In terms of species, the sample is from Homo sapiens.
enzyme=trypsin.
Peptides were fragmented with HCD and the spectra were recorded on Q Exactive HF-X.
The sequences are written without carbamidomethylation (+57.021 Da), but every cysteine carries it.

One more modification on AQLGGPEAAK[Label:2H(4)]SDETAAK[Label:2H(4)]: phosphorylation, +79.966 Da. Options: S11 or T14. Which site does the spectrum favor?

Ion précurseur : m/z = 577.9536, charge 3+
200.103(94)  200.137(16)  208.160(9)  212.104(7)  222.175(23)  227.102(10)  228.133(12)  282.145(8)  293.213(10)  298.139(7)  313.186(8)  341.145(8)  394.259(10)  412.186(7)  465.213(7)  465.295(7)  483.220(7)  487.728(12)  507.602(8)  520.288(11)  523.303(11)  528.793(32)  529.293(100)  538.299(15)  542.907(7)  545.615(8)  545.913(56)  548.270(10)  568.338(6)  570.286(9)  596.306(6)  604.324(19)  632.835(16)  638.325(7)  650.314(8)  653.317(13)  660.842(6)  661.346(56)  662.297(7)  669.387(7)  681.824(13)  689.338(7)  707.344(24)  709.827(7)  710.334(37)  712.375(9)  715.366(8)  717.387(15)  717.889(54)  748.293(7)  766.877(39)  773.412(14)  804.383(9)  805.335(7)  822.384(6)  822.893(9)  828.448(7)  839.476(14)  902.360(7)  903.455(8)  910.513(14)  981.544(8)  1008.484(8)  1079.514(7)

The modification sits at S11, so the peptide is AQLGGPEAAK[Label:2H(4)]S[Phospho]DETAAK[Label:2H(4)]. It is S11, and not T14, that fits y4 at 394.259, y5 at 523.303 and y6 at 638.325.

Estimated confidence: almost certain
Assignments: 222.175 = y2 | 293.213 = y3 | 394.259 = y4 | 523.303 = y5 | 638.325 = y6 | 805.335 = y7 | 1008.484 = y9 | 1079.514 = y10 | 681.824 = y13++ | 710.334 = y14++ | 766.877 = y15++ | 200.103 = b2 | 313.186 = b3 | 839.476 = y8-H3PO4 | 910.513 = y9-H3PO4 | 981.544 = y10-H3PO4 | 604.324 = y12-H3PO4++ | 632.835 = y13-H3PO4++ | 661.346 = y14-H3PO4++ | 717.889 = y15-H3PO4++ | 822.384 = y16-NH3++ | 707.344 = b8-NH3 | 212.104 = internal GGP | 227.102 = internal PE | 228.133 = internal LGG | 298.139 = internal PEA | 341.145 = internal GGPE | 822.893 = y16-NH3++ isotope